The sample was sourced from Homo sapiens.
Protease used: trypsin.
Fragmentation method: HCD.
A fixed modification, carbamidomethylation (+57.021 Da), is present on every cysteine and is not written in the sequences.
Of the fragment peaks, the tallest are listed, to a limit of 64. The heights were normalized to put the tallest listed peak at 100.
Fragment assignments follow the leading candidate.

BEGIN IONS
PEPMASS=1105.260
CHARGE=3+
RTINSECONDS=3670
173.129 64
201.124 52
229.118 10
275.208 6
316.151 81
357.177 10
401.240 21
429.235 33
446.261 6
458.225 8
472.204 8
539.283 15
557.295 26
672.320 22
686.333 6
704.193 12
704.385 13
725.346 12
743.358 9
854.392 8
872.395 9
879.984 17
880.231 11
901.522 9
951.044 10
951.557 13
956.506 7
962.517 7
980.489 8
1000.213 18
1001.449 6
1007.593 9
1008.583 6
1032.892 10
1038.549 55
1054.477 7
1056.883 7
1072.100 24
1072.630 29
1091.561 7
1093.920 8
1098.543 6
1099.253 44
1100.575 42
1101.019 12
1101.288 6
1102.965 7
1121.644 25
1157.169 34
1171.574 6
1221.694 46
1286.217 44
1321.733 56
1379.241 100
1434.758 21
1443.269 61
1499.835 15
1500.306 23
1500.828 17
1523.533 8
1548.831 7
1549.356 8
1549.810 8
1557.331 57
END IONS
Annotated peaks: 1379.241 y23++; 316.151 b3; 173.129 a2; 1443.269 y24++; 1557.331 y26++; 1321.733 y22++; 1038.549 y26+++; 201.124 b2; 1221.694 y20++; 1286.217 y21++; 1099.253 prec-H2O+++; 1157.169 y19++; 429.235 b4; 557.295 b5; 1121.644 y18++; 1072.100 y17++; 672.320 b6; 401.240 a4; 1434.758 y24-NH3++; 1000.213 y25+++; 539.283 b5-H2O; 725.346 b7-H2O; 229.118 int DL; 951.044 y15++; 357.177 int DLQ; 743.358 b7; 901.522 y14++; 1007.593 y16++; 872.395 b8; 472.204 int DLQD; 854.392 b8-H2O; 1054.477 b10-H2O; 1548.831 y26-NH3++; 1001.449 b9; 275.208 y2
Peptide: TVDLQDAEEAVELVQYAYFKKVLEKEKK
Chance of being right: 99%
Calculated mass: 3312.7493 Da; Neutral mass: 3312.758 Da